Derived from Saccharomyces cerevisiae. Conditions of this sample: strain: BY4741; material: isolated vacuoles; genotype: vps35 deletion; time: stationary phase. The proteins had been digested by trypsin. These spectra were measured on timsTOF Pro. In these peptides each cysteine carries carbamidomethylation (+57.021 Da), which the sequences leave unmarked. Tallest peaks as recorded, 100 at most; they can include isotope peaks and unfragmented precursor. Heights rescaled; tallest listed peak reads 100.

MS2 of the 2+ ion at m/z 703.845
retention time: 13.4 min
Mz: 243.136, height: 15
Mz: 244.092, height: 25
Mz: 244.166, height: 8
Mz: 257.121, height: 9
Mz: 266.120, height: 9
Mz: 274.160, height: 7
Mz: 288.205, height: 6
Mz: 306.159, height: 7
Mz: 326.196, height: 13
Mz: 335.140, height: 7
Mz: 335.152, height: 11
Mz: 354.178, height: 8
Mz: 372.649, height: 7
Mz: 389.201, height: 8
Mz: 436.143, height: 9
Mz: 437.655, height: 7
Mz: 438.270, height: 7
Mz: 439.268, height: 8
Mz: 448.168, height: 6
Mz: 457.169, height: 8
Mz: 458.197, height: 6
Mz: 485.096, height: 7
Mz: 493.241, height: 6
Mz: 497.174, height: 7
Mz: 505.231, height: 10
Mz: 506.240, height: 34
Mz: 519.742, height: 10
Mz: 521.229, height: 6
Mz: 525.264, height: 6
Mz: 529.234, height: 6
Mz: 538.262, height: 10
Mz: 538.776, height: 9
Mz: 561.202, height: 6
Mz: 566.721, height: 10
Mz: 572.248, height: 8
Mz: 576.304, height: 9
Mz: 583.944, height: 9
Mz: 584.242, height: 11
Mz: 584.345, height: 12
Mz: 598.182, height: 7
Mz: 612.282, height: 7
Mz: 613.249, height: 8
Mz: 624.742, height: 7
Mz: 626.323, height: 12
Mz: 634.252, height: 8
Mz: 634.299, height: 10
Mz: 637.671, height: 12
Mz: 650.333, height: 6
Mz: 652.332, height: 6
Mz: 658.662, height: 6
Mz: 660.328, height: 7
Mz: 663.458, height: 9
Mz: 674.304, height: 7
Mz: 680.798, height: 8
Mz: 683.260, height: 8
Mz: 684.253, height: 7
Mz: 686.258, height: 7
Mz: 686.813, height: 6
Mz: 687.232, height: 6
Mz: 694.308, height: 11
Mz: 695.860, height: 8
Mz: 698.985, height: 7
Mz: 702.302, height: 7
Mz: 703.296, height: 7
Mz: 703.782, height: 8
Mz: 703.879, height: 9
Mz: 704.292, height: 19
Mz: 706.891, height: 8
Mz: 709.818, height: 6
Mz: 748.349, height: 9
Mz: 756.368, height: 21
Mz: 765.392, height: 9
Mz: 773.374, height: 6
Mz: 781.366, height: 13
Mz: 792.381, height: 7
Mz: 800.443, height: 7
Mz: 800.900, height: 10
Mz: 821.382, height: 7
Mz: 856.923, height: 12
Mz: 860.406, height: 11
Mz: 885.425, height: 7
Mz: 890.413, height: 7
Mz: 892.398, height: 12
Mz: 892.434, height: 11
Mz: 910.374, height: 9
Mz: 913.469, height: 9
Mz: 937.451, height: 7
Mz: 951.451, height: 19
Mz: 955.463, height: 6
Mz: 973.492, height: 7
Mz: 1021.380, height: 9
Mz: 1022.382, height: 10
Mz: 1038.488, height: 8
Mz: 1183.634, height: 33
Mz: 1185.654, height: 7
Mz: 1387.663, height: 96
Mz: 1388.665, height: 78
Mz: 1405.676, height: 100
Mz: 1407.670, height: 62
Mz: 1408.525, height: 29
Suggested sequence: QQLQQFQAEMR (0.90)
Mods: none; Formula: C59H95N19O19S; Monoisotopic mass: 1405.6772 Da; Protein match: Kinetochore protein SPC25 (SPC25, P40014); Species: Saccharomyces cerevisiae; Measured neutral mass: 1405.675 Da; Order taken from the database: L3-Q5, A8-E9, M10-R11
Labelled peaks:
b2	257.121
y2	306.159
y4	506.240
b5	626.323
y5	634.299
b6-NH3	756.368
y6	781.366
y7-NH3	892.398
b8-NH3	955.463